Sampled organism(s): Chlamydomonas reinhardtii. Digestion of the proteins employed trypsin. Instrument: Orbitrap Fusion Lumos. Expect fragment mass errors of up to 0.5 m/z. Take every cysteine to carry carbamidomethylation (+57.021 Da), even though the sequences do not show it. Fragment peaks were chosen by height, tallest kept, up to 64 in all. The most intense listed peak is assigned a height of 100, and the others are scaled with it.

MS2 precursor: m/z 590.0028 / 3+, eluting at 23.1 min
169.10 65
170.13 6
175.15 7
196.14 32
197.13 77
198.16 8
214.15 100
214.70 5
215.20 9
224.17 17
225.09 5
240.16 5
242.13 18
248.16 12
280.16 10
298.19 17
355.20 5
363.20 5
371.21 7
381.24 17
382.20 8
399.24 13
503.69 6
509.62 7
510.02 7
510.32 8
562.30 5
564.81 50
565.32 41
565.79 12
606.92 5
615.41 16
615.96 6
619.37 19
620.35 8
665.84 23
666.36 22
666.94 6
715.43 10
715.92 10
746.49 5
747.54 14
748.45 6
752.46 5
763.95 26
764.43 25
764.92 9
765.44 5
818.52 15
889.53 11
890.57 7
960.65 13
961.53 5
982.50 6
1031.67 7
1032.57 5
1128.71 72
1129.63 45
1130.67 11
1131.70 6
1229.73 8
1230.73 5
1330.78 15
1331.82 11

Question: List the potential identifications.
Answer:
* QIPVTTPAAAAKGGKETK	99%

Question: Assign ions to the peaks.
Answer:
214.15  a2
224.17  b2-18
242.13  b2
248.16  y2
562.30  y5
564.81  y12^2+
615.41  y13^2+
619.37  y6
620.35  y6 13C
665.84  y14^2+
715.43  y15^2+
747.54  y7
748.45  y7 13C
763.95  y16^2+
818.52  y8
889.53  y9
890.57  y9 13C
960.65  y10
961.53  y10 13C
1031.67  y11
1032.57  y11 13C
1128.71  y12
1129.63  y12 13C
1229.73  y13
1230.73  y13 13C
1330.78  y14
1331.82  y14 13C

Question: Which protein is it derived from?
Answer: Nucleoplasmin-like domain-containing protein (CHLRE_12g551050v5, A0A2K3D658), residues 288 to 305.

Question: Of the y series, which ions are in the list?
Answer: y2, y5, y6, y7, y8, y9, y10, y11, y12, y13, y14, y15 and y16.

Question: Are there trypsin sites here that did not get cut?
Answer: Yes, 2; the enzyme did not cut after K12 and K15.